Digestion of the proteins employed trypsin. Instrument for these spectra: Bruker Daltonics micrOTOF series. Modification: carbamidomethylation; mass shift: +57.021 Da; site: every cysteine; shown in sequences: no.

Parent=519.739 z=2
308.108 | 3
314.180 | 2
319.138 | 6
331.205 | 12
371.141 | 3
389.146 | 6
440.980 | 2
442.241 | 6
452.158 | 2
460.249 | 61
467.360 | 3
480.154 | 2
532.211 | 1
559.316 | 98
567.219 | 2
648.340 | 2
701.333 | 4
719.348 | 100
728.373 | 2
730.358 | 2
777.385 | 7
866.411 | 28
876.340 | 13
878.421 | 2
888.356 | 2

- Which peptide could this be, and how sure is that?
  GDFCVEVGR
Est. probability: 0.99

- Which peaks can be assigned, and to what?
  314.180 (y3-17) | 331.205 (y3) | 389.146 (internal-CVE) | 442.241 (y4-18) | 452.158 (a4) | 460.249 (y4) | 480.154 (b4) | 559.316 (y5) | 701.333 (y6-18) | 719.348 (y6) | 866.411 (y7)

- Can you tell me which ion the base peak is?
  The signal at m/z 719.348 corresponds to y6, namely the last 6 residues (CVEVGR), charge 1+.

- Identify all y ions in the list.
  y3, y4, y5, y6 and y7.

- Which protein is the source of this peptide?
  Nucleoside diphosphate kinase (Poli38472_001627, A0A8K1CTB2, Pythium oligandrum), residues 105 to 113.

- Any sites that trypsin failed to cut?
  None.